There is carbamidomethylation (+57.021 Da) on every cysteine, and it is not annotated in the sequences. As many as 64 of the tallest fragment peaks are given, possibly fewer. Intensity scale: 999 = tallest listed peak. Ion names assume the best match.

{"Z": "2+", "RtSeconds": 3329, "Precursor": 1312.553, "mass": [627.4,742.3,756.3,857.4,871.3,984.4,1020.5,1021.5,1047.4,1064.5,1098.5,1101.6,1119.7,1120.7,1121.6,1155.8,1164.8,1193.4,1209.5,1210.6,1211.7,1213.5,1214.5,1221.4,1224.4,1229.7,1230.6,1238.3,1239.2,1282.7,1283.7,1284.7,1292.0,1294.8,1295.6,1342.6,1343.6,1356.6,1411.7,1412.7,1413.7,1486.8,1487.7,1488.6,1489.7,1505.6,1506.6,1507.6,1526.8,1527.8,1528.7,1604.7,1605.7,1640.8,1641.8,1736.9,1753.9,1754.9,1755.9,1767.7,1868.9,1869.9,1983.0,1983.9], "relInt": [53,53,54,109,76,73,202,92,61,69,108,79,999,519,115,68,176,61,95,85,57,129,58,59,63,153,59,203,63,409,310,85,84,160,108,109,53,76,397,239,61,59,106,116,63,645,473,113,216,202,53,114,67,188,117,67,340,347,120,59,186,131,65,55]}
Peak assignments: [(756.3, "y6"), (871.3, "y7"), (984.4, "y8"), (1098.5, "y9"), (1213.5, "y10"), (1342.6, "y11"), (1505.6, "y12"), (1604.7, "y13"), (1767.7, "y14"), (627.4, "b7"), (742.3, "b8"), (857.4, "b9"), (1020.5, "b10"), (1119.7, "b11"), (1282.7, "b12"), (1411.7, "b13"), (1526.8, "b14"), (1640.8, "b15"), (1753.9, "b16"), (1868.9, "b17"), (1983.0, "b18"), (1164.8, "b21++"), (1238.3, "b22++"), (1488.6, "y12-NH3"), (1101.6, "b11-H2O"), (1736.9, "b16-NH3"), (1021.5, "b10 iso1"), (1120.7, "b11 iso1"), (1214.5, "y10 iso1"), (1283.7, "b12 iso1"), (1343.6, "y11 iso1"), (1412.7, "b13 iso1"), (1489.7, "y12-NH3 iso1"), (1506.6, "y12 iso1"), (1527.8, "b14 iso1"), (1605.7, "y13 iso1"), (1641.8, "b15 iso1"), (1754.9, "b16 iso1"), (1869.9, "b17 iso1"), (1983.9, "b18 iso1")]
First choice: KGLSAGLDDYVYEDNLDNDDDFM
How sure: almost certain, 99%
PTMs: none; Chemical formula: C112H162N26O45S; Monoisotopic mass: 2623.0908 Da; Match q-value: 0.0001; Protein's organism: Chlamydomonas reinhardtii; Precursor neutral mass: 2623.091 Da; Order not fixed by the main ion series: K1-L7

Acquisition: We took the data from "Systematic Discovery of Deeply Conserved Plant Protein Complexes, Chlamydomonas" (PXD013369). The sample under study is from Chlamydomonas reinhardtii. Sample conditions: run type: fraction series; material: whole cells; fraction: 50. Enzyme used for proteolysis: trypsin. Peptides were fragmented with CID. Low-resolution MS/MS; allow 0.5 m/z on fragment masses.